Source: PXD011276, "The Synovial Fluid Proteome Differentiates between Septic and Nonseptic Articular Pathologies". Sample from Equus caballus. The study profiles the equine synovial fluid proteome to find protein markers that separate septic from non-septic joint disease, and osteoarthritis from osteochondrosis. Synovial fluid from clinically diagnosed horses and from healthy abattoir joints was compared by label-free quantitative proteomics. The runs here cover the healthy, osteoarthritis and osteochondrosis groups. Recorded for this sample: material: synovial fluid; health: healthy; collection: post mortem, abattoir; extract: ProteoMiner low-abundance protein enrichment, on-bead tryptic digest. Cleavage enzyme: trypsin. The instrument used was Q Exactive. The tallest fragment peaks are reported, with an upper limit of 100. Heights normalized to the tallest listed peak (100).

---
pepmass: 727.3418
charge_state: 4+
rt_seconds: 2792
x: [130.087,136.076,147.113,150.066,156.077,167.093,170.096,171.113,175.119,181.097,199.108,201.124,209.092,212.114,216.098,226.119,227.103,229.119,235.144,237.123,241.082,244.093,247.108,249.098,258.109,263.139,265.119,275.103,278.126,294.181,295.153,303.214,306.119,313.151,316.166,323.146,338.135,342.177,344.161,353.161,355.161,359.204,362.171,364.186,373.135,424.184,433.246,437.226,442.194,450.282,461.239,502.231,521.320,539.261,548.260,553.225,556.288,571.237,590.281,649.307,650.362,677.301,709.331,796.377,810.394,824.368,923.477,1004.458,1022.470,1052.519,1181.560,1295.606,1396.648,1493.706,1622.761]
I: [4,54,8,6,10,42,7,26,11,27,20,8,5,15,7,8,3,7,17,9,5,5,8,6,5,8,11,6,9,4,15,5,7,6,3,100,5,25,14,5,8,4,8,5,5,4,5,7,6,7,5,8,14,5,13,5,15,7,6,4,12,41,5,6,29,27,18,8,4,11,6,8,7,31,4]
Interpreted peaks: [(130.09, "y1-NH3"), (136.08, "Y immonium"), (147.11, "y1"), (167.09, "a1"), (171.11, "int. PT-CO"), (181.10, "int. PT-H2O"), (199.11, "int. PT"), (201.12, "int. VE-CO"), (209.09, "int. EP-H2O"), (216.10, "int. TN"), (226.12, "int. QP"), (227.10, "int. EP"), (229.12, "int. VE"), (235.14, "int. YV-CO"), (237.12, "int. TY-CO"), (244.09, "int. NE"), (247.11, "int. TY-H2O"), (258.11, "int. QE"), (263.14, "int. YV"), (265.12, "int. TY"), (295.15, "a2"), (303.21, "y2"), (306.12, "b2-NH3"), (313.15, "int. PTN"), (323.15, "b2"), (344.16, "int. PTY-H2O"), (355.16, "int. PQE"), (362.17, "int. PTY"), (364.19, "int. TYV"), (373.14, "int. NEE"), (442.19, "int. EPTN"), (450.28, "y3"), (461.24, "int. PTYV"), (502.23, "int. PQEF"), (521.32, "y4"), (548.26, "b4"), (571.24, "int. PTNEE"), (590.28, "int. PTYVE"), (649.31, "a5"), (650.36, "y5"), (677.30, "b5"), (796.38, "a6"), (810.39, "y6"), (824.37, "b6"), (923.48, "y7"), (1004.46, "b8-H2O"), (1022.47, "b8"), (1052.52, "y8"), (1181.56, "y9"), (1295.61, "y10"), (1396.65, "y11"), (1493.71, "y12"), (1622.76, "y13")]
Possible peptides:
1. [+57.0215]-HQPQEFPTYVEPTNEEIC[+57.0215]EAFRK [low, 60%]
2. H[+57.0215]QPQEFPTYVEPTNEEIC[+57.0215]EAFRK [very low, 10%]